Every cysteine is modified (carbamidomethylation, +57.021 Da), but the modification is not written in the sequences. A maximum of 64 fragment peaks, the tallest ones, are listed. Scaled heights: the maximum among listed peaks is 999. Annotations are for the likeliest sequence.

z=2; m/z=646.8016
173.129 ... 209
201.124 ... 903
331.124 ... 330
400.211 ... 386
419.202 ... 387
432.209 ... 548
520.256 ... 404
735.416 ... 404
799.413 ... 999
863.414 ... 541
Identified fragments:
- 173.129: a2
- 201.124: b2
- 331.124: int. TND
- 400.211: y7-CH4SO^2
- 419.202: y3
- 432.209: y7^2
- 520.256: y4
- 799.413: y7-CH4SO
- 863.414: y7
Peptide call: VTNDPM(ox)VTPM(ox)R
Probability: 0.90
Competing matches: -
Modified residues: oxidation on M6 and oxidation on M10
Elemental formula: C52H89N15O19S2
Backbone bonds with an ion: 4 of 10

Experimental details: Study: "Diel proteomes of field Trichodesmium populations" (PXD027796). Conditions of this sample: organism: Trichodesmium; material: colonies of mixed morphology; setting: open ocean surface, subtropical Atlantic; extract: SDS protein extract, tryptic digest. Enzymatic digestion was performed using trypsin. MS instrument: Q Exactive HF.